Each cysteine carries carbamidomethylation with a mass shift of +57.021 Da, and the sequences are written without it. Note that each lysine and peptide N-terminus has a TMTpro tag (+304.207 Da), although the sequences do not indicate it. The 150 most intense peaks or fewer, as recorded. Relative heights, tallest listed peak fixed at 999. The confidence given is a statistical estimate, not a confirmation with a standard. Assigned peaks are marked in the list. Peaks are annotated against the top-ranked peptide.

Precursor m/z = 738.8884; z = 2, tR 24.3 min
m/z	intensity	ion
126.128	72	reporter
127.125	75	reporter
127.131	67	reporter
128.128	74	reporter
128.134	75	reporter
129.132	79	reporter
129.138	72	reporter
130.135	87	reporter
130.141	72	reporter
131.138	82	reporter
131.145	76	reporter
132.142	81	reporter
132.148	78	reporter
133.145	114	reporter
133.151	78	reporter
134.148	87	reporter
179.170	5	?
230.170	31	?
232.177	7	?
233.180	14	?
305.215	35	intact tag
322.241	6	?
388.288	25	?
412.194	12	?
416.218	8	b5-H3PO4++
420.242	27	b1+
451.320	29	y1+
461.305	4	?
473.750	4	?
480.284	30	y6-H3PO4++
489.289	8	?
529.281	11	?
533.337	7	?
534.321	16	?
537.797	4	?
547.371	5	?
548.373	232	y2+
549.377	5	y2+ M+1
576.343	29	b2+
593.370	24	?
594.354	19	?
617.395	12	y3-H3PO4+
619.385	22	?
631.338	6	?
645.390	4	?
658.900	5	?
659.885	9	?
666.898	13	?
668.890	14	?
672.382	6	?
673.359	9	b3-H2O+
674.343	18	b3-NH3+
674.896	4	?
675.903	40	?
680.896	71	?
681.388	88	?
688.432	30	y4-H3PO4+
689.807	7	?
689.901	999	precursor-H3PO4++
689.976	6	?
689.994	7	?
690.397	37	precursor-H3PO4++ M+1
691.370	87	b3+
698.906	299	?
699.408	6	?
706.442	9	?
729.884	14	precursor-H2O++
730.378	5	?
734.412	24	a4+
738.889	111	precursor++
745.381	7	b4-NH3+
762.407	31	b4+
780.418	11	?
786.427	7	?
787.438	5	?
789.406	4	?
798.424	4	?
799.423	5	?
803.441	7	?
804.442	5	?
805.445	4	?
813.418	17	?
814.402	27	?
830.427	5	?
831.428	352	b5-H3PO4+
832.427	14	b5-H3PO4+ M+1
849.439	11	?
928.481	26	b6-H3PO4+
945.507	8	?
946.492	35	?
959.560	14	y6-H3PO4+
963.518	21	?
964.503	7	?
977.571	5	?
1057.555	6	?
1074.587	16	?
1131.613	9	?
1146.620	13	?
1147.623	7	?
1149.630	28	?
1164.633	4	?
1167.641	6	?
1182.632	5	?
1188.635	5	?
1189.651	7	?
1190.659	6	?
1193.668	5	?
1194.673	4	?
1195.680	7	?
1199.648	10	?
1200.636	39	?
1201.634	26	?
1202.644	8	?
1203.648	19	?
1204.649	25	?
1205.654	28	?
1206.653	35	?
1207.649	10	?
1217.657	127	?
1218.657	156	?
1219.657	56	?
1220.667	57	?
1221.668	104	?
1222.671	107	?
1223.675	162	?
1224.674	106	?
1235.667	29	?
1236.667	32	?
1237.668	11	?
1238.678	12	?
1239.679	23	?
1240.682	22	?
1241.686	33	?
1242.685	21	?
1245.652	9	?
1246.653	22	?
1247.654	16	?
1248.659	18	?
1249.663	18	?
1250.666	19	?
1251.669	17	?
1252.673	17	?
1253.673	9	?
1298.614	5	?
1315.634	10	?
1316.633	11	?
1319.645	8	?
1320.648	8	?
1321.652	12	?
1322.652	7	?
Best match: DRDAS[+79.9663]PK, probability 99%
Modifications: phosphorylation on S5
Elemental formula: C47[13C]14H104N13[15N]4O22P
Bonds covered: 6 of 6
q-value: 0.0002
Protein match: Probable ATP-dependent RNA helicase DDX23 (Ddx23, D3Z0M9)
Position in protein: 10-16
Residues whose order the peaks leave open: none

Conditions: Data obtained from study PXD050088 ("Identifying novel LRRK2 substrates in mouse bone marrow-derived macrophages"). Sampled organism(s): Mus musculus. The sample: material: bone marrow-derived macrophages. Digestion: trypsin. Acquisition: HCD on Orbitrap Eclipse.